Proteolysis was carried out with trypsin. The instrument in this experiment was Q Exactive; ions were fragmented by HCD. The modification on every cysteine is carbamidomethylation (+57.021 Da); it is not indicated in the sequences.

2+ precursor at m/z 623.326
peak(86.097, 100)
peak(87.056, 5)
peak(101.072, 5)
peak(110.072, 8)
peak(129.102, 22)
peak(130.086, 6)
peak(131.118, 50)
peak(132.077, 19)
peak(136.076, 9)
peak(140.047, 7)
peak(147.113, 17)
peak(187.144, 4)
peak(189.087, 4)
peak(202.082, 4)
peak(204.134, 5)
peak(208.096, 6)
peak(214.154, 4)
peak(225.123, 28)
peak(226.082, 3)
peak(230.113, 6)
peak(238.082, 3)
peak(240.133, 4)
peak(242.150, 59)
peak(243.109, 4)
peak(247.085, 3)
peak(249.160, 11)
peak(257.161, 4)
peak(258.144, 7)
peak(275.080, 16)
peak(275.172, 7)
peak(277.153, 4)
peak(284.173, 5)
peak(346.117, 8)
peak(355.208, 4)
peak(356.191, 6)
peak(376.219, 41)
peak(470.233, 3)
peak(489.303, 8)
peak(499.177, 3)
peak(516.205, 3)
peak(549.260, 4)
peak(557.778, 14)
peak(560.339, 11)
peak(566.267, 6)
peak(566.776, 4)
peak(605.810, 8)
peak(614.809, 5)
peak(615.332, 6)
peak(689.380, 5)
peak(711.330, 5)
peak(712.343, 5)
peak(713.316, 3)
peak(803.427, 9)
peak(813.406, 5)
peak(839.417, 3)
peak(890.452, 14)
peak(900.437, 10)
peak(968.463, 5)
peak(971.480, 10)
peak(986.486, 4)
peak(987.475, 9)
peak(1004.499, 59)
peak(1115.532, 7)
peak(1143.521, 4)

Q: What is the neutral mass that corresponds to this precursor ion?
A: Neutral mass = 2 × (m/z − 1.00728) = 1244.637 Da.

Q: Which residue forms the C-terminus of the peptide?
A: Lysine, symbol K.

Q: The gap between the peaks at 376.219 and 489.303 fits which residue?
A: Difference 113.084, in line with leucine or isoleucine (L/I) (residue mass 113.084).

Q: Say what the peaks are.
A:
147.113 → y1 +K
275.172 → y2 +Q
376.219 → y3 +T
489.303 → y4 +I
560.339 → y5 +A
689.380 → y6 +E
803.427 → y7 +N
890.452 → y8 +S
1004.499 → y9 +N
566.776 → y10(2+) +Q
242.150 → b2 +LQ
356.191 → b3 +N
971.480 → b9
129.102 → y1-H2O
130.086 → y1-NH3
257.161 → y2-H2O
258.144 → y2-NH3
986.486 → y9-H2O
987.475 → y9-NH3
1115.532 → y10-NH3
557.778 → y10-H2O(2+)
225.123 → b2-NH3
214.154 → a2
614.809 → p-NH3(2+)
202.082 → int. NS
230.113 → int. TQ
243.109 → int. QN
86.097 → L/I immonium
87.056 → N immonium
101.072 → Q immonium

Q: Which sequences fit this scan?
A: LQNSNEAITQK
Reliability: 99%
Runners-up: none

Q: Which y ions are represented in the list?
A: y1, y2, y3, y4, y5, y6, y7, y8, y9 and y10.

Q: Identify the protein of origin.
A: Transaldolase (NEMVEDRAFT_v1g177058, A7RF51), residues 253 to 263.